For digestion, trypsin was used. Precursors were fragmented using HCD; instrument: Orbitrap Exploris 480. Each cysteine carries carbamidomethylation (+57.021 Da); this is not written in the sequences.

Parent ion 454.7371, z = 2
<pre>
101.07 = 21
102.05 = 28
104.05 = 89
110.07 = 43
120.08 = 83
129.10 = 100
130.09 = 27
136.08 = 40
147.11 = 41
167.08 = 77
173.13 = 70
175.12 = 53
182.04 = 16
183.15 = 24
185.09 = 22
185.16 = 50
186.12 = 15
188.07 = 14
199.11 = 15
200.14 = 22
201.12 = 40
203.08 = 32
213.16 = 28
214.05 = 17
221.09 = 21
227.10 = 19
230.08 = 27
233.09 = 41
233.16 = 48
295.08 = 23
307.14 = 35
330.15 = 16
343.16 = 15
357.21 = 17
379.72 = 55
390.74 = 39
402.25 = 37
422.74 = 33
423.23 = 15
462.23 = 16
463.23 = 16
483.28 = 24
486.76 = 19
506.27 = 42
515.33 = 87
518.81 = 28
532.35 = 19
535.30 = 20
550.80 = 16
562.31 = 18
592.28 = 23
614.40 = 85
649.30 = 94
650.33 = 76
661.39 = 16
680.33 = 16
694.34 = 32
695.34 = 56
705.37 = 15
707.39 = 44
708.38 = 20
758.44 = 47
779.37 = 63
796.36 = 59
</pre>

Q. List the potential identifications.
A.
#1 M(+15.99)M(+15.99)VILNR, 99%

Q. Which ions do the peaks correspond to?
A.
104.05  imm. M
175.12  y1
295.08  b2
330.15  b3-64
402.25  y3
422.74  p-64(2+)
515.33  y4
614.40  y5

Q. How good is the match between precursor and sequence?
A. Calculated m/z 454.7382 implies an error of -2.5 ppm.

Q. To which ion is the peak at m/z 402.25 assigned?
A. The peak at m/z 402.25 comes from y3, that is, the last 3 residues (LNR), charge 1+.